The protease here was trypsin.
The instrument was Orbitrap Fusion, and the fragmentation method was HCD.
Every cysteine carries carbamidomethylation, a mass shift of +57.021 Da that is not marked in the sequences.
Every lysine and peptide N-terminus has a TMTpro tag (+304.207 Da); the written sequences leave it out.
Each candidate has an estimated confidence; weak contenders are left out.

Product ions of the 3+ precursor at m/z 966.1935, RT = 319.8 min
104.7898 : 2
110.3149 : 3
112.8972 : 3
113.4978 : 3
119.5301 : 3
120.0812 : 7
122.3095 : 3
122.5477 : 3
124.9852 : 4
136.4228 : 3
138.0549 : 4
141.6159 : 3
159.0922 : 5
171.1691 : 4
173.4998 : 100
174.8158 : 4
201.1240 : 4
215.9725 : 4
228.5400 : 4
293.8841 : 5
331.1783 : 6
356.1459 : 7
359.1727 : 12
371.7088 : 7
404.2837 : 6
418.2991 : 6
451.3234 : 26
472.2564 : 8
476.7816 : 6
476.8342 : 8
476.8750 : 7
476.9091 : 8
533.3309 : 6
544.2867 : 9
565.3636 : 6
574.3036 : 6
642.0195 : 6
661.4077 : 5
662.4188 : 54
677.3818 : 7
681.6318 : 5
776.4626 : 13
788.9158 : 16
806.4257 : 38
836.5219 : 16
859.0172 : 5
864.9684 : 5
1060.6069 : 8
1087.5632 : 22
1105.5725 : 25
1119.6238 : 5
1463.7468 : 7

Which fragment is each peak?
451.32 -> y1 +K; 565.36 -> y2 +N; 662.42 -> y3 +P; 776.46 -> y4 +N; 1060.61 -> y7 +GNL; 404.28 -> b1 +V; 533.33 -> b2 +E; 677.38 -> b4 +GS; 806.43 -> b5 +E; 1105.57 -> b8 +PTT; 1463.75 -> b11 +PFN; 1087.56 -> b8-H2O; 359.17 -> int PFN; 472.26 -> int PFNL; 120.08 -> Imm-F

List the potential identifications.
#1 VEGSEPTTPFNLFIGNLNPNK	99%

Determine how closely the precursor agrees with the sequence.
The m/z calculates to 966.1949, so the error is -1.4 ppm.

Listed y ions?
y1, y2, y3, y4 and y7.

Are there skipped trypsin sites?
No missed sites.